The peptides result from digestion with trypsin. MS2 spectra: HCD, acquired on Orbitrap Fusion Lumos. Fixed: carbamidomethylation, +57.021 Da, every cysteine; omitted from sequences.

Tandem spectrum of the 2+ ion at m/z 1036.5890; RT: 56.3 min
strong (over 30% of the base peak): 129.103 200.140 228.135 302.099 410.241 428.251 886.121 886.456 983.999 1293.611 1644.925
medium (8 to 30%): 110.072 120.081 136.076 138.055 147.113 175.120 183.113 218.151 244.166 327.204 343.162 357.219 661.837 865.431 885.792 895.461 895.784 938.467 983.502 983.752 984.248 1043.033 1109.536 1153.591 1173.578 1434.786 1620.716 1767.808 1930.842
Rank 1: LDKAPIEEYLNSNIVLLK (0.60)
Annotation:
129.103,y1-H2O
136.076,immonium Y
147.113,y1
327.204,internal NIV
410.241,b4-H2O
428.251,b4
1434.786,y12
1644.925,y14